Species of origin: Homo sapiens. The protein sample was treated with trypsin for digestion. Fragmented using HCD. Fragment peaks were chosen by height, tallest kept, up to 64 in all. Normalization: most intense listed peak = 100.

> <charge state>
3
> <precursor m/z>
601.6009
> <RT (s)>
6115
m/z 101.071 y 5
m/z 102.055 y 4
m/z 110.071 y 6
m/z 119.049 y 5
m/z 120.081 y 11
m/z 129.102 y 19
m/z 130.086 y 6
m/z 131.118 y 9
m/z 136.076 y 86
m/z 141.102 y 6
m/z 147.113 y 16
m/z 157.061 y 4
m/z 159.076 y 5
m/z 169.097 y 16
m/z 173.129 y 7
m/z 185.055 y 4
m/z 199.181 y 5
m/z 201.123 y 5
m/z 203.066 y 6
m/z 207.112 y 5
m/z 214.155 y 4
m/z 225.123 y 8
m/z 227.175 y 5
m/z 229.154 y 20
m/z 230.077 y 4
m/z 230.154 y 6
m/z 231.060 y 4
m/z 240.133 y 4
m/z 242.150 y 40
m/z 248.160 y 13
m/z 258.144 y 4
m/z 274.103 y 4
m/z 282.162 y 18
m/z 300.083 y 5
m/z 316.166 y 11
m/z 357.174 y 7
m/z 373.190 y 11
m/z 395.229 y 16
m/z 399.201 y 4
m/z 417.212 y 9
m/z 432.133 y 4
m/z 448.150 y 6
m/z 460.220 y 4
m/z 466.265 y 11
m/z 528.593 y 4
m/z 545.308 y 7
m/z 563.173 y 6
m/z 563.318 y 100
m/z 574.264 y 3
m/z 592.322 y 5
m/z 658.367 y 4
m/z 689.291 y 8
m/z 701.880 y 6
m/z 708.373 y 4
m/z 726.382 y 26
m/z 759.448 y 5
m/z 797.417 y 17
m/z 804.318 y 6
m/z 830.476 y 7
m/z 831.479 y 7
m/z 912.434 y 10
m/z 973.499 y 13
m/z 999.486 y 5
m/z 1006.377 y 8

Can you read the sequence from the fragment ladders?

The neutral mass is 1801.781 Da for the 3+ precursor at m/z 601.6009.

Series: y; read from: C-terminus; start: water plus a proton (19.018):
y1 147.113: +128.095 = K
y2 248.160: +101.047 = T
y3 395.229: +147.069 = F
y4 466.265: +71.036 = A
y5 563.318: +97.053 = P
y6 726.382: +163.064 = Y
y7 797.417: +71.035 = A
Gap between the last y ion and the whole peptide (MH+): 1005.37 = a gap, not read here

b ladder (N-terminus first), start = proton (1.007):
b2 242.150: +241.143 = tentatively L/I + Q, order unknown
b3 373.190: +131.040 = M
b4 460.220: +87.030 = S
b5 574.264: +114.044 = N
b6 689.291: +115.027 = D
b7 804.318: +115.027 = D
b9 1006.377: +202.059 = tentatively A + M, or D + S, order unknown

Putting the steps together: [241.143 Da]MSNDD[202.059 Da]AYPAFTK. This is not a full sequence.

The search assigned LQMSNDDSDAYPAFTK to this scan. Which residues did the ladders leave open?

LQ accounts for the 241.143 gap (calc. 241.143).
SD accounts for the 202.059 gap (calc. 202.059).
The peptide's calculated mass is 1801.783 Da.

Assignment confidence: 99%
Fragment matches:
| m/z | ion |
|---|---|
| 147.113 | y1 |
| 248.160 | y2 |
| 395.229 | y3 |
| 466.265 | y4 |
| 563.318 | y5 |
| 282.162 | y5^2+ |
| 726.382 | y6 |
| 797.417 | y7 |
| 242.150 | b2 |
| 373.190 | b3 |
| 460.220 | b4 |
| 574.264 | b5 |
| 689.291 | b6 |
| 804.318 | b7 |
| 1006.377 | b9 |
| 129.102 | y1-H2O |
| 130.086 | y1-NH3 |
| 545.308 | y5-H2O |
| 708.373 | y6-H2O |
| 225.123 | b2-NH3 |
| 214.155 | a2 |
| 141.102 | int(PA-CO) |
| 169.097 | int(PA) |
| 185.055 | int(DS-H2O) |
| 203.066 | int(DS) |
| 230.077 | int(ND) |
| 231.060 | int(DD) |
| 274.103 | int(SDA) |
| 316.166 | int(PAF) |
| 417.212 | int(PAFT) |
| 432.133 | int(SNDD) |
| 448.150 | int(MSND) |
| 101.071 | Imm-Q |
| 120.081 | Imm-F |
| 136.076 | Imm-Y |